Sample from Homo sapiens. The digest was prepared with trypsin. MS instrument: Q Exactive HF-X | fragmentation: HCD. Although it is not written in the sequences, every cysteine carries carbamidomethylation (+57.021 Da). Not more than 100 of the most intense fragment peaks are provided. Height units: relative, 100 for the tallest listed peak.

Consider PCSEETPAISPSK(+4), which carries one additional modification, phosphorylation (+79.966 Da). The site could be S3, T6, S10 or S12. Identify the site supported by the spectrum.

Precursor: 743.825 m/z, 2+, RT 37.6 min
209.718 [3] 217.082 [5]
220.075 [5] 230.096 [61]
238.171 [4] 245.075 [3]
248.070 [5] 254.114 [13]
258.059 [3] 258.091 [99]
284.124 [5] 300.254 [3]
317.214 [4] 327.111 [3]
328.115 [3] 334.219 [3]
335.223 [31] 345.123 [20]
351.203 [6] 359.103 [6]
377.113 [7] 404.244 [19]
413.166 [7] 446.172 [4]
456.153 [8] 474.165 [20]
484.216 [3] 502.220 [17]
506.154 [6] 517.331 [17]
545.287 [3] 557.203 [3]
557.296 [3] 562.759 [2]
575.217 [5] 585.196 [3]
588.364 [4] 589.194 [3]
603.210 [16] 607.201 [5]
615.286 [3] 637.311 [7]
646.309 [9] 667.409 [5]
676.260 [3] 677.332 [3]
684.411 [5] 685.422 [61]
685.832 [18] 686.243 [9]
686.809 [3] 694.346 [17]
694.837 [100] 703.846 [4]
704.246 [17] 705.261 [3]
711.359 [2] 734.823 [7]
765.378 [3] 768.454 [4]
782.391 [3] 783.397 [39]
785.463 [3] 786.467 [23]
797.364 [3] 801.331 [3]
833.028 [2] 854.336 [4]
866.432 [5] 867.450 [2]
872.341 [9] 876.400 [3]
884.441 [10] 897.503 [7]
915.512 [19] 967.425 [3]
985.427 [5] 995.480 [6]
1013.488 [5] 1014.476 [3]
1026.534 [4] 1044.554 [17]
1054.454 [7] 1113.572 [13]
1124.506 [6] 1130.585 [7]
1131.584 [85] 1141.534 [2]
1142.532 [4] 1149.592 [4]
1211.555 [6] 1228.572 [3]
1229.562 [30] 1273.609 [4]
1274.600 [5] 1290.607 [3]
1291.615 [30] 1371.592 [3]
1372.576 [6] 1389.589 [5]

When tested against y2 at 238.171 and y3 at 335.223, the placement at S10 holds and the placement at S12 does not. y4 at 502.220, b6 at 704.246 and y7 at 783.397 can be explained by S10 but not by T6. Putting the modification on S10 matches b3 at 345.123, b4 at 474.165 and y7 at 783.397; putting it on S3 does not. S10 is the modified position, so the peptide reads PCSEETPAIS(ph)PSK(+4).

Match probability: 0.99
Fragment matches:
217.082,int. SE
220.075,int. CS-28
230.096,a2
238.171,y2
248.070,int. CS
258.091,b2
317.214,y3-18
327.111,b3-18
335.223,y3
345.123,b3
359.103,int. CSE-18
377.113,int. CSE
404.244,y4-98
446.172,a4
456.153,b4-18
474.165,b4
484.216,y4-18
502.220,y4
506.154,int. CSEE
517.331,y5-98
562.759,y10-18^2
575.217,a5
585.196,b5-18
588.364,y6-98
603.210,b5
615.286,y11^2
646.309,y12-98^2
676.260,a6
685.422,y7-98
686.243,b6-18
694.837,prec-98^2
704.246,b6
734.823,prec-18^2
765.378,y7-18
783.397,y7
786.467,y8-98
854.336,b8-18
866.432,y8-18
872.341,b8
884.441,y8
915.512,y9-98
967.425,b9-18
985.427,b9
995.480,y9-18
1013.488,y9
1044.554,y10-98
1054.454,b10-98
1124.506,y10-18
1131.584,y11-98
1142.532,y10
1211.555,y11-18
1229.562,y11
1291.615,y12-98
1371.592,y12-18
1372.576,y12-17
1389.589,y12